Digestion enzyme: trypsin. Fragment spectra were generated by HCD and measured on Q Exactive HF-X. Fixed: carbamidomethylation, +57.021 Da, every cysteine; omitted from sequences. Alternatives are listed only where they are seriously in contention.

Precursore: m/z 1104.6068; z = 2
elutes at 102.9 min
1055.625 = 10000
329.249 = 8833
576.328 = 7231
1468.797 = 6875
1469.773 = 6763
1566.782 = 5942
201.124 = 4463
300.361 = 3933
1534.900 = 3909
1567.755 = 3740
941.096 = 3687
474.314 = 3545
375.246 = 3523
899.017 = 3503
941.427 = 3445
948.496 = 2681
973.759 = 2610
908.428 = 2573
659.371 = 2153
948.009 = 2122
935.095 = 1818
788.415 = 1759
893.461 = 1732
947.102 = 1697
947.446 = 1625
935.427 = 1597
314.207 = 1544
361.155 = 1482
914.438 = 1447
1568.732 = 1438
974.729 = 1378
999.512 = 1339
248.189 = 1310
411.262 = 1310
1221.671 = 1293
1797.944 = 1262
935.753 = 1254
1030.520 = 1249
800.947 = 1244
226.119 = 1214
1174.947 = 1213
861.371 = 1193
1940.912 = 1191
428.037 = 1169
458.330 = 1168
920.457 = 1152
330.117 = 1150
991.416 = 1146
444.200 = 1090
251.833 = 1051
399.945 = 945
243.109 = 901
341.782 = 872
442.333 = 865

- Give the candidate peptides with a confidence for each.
  1) SLLPVK(+4.03)PVEIEIET(+79.97)PEQAK(+4.03) (99%)

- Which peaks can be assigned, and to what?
  - 1055.63: p-H3PO4++
- 329.25: internal PVK(+4.03)
- 576.33: y5
- 1468.80: y13-H3PO4
- 1566.78: y13
- 201.12: b2
- 1534.90: b14-H3PO4
- 899.02: y16-H3PO4++
- 659.37: y6-H3PO4
- 948.01: y16++
- 788.42: y7-H3PO4
- 314.21: b3
- 411.26: b4
- 1797.94: y15
- 1030.52: y9-H3PO4
- 800.95: y14-H3PO4++
- 442.33: internal LPVK(+4.03)

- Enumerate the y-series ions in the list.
  y5, y13, y15 and y16.

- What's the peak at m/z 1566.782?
  You are looking at y13 at m/z 1566.782, which corresponds to the last 13 residues (PVEIEIETPEQAK), charge 1+.